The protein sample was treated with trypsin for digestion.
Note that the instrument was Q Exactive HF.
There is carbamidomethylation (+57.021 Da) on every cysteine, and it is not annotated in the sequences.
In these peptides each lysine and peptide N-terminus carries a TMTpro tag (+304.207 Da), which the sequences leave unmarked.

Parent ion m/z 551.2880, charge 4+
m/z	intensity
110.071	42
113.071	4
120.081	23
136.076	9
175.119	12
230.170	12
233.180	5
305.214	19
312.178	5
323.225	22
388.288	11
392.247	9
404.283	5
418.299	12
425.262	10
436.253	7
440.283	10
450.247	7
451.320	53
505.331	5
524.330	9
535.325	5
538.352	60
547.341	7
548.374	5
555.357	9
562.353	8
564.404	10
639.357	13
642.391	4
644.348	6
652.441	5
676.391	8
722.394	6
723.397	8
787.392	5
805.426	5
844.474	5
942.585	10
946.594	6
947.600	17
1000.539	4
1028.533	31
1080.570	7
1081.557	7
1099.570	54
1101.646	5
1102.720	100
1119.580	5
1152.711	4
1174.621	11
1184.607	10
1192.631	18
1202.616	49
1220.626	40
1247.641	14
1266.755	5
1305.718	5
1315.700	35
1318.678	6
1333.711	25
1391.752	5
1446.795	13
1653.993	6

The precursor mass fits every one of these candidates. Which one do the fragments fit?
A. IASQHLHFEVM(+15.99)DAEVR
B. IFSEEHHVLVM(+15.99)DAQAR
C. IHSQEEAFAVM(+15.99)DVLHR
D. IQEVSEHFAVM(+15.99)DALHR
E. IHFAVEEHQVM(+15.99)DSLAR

The answer is C. The b and y ion matches total 2 for A, 3 for B, 11 for C, 4 for D and 3 for E.

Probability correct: 99%
Fragment ions: b7 = 1099.57, Imm-H = 110.07, b6 = 1028.53, Imm-F = 120.08, cleaved tag = 305.21, y5 = 639.36, y1 = 175.12, b1 = 418.30, y3 = 425.26, b2 = 555.36, y4 = 524.33, b5++ = 450.25, b7-H2O = 1081.56, y6-CH4SO = 722.39, y2 = 312.18, b3 = 642.39, a6 = 1000.54